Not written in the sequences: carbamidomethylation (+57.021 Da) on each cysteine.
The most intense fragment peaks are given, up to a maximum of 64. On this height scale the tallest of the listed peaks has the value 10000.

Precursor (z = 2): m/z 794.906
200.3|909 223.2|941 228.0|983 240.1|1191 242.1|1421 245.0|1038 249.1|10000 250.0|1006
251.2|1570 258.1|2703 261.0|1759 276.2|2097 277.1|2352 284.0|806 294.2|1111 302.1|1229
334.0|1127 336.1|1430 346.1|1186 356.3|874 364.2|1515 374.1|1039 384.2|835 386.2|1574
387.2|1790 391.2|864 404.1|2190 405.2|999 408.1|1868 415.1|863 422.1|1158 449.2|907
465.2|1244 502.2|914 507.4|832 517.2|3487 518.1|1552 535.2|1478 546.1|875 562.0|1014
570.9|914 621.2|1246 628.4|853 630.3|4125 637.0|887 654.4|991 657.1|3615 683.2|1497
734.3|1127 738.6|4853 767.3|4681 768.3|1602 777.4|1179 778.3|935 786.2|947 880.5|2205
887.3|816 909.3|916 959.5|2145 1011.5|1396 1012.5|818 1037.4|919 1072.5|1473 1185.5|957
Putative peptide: LYGDEMLHLLQEK
Confidence in the match: confident, 99%
Not ruled out: none close
Molecular formula: C71H113N17O22S
Calculated monoisotopic mass: 1587.7967 Da
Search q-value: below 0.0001
Protein: 3-dehydroquinate synthase (aroB, P31102)
Residues: 50-62
Protein's organism: Bacillus subtilis
Assigned peaks: 249.1 = a2+; 258.1 = y2-H2O+; 276.2 = y2+; 277.1 = b2+; 334.0 = b3+; 384.2 = y6++; 404.1 = y3+; 449.2 = b4+; 517.2 = y4+; 518.1 = y4+ isotope; 570.9 = y9++; 628.4 = y10++; 630.3 = y5+; 657.1 = y11++; 738.6 = y12++; 767.3 = y6+; 768.3 = y6+ isotope; 880.5 = y7+; 959.5 = b8+; 1011.5 = y8+; 1012.5 = y8+ isotope; 1072.5 = b9+; 1185.5 = b10+

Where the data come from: The biological material was derived from Bacillus subtilis subsp. subtilis NCIB 3610 = ATCC 6051 = DSM 10. The proteins had been digested by trypsin. These are HCD spectra. MS2 resolution: low (0.5 m/z tolerance).